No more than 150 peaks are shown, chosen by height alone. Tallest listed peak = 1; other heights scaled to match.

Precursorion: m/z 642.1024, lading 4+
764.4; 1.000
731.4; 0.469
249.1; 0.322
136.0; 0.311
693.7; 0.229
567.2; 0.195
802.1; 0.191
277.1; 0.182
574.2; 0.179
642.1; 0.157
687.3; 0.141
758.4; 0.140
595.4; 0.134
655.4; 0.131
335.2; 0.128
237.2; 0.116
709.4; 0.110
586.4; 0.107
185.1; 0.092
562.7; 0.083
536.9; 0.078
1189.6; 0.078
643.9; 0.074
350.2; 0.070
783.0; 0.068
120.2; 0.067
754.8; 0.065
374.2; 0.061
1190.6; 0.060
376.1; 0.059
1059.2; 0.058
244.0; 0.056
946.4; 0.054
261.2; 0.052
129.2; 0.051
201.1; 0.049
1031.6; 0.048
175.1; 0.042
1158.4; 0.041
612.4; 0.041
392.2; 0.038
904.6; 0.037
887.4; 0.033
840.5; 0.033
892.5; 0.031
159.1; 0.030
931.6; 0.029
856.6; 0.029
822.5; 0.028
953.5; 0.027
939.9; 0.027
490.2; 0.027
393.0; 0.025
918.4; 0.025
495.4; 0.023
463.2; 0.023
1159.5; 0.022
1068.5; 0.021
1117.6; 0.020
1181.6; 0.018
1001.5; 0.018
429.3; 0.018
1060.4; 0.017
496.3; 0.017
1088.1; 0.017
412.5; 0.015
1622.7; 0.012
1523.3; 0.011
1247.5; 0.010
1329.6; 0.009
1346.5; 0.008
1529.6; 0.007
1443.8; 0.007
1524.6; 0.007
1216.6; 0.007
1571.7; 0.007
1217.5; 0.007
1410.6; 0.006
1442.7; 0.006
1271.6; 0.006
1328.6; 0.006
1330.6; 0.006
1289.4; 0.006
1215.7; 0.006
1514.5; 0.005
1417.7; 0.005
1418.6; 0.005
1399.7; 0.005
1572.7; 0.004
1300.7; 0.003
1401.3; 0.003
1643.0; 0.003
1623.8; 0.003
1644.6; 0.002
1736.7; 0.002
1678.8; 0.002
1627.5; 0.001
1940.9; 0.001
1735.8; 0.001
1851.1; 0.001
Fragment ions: 261.2 y2 +NK, 374.2 y3 +L, 574.2 y5 +AE, 687.3 y6 +L, 758.4 y7 +A, 887.4 y8 +E, 237.2 b2 +VH, 350.2 b3 +I, 463.2 b4 +I, 495.4 b8++, 1189.6 b10 +TV, 595.4 b10++, 1417.7 b12 +PM, 709.4 b12++, 783.0 b13++ +F, 1678.8 b14 +N, 904.6 b15++ +E, 939.9 b16++ +A, 731.4 b19+++ +LAE, 244.0 y2-NH3, 335.2 y6-H2O++, 586.4 b10-H2O++, 120.2 imm F, 1190.6 b10 iso1, 1418.6 b12 iso1
Matches:
#1 VHIINLEK(+42.01)TVPMFNEALAELNK (moderate, 65%)
Measured neutral mass: 2564.380 Da

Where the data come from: The proteins underwent trypsin digestion. Note that the data were acquired on Orbitrap Fusion with HCD fragmentation. Fragment tolerance: 0.5 m/z.